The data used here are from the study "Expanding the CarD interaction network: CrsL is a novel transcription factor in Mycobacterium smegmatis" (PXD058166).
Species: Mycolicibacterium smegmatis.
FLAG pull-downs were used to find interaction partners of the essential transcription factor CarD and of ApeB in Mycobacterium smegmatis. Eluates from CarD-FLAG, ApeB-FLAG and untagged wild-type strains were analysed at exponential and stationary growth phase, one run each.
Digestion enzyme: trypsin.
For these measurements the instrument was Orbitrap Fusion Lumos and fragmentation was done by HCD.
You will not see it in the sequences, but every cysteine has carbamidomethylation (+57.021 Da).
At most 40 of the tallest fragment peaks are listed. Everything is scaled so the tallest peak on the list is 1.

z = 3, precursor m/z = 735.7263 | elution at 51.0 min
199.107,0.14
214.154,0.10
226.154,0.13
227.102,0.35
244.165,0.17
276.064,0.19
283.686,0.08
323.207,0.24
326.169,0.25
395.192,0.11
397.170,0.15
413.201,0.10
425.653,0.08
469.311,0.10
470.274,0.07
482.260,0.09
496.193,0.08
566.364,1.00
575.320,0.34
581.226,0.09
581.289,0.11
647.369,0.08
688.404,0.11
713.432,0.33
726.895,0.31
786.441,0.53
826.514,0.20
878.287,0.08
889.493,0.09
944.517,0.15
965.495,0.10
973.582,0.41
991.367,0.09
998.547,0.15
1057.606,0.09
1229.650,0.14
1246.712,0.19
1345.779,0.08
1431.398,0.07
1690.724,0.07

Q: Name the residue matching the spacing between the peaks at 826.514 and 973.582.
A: A gap of 147.068 fits phenylalanine (F), residue mass 147.068.

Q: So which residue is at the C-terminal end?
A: Lysine, symbol K.

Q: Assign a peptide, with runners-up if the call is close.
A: CICTVPEVSSVFIFPPKPK
Reliability: 0.90
Alternative assignments: n/a

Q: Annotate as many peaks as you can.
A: {"int PE-28": 199.107, "y2-18": 226.154, "int PE": 227.102, "y2": 244.165, "y5^2": 283.686, "int PPK": 323.207, "int VPE": 326.169, "int PEVS": 413.201, "y4": 469.311, "int FPPK": 470.274, "y5": 566.364, "y6": 713.432, "y14^2": 786.441, "y7": 826.514, "y8": 973.582, "y11": 1246.712, "y12": 1345.779}

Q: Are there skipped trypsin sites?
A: It has none.

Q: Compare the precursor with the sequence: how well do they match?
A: Calc. m/z 735.7197, error +8.9 ppm.

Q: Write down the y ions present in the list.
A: y2, y4, y5, y6, y7, y8, y11, y12 and y14.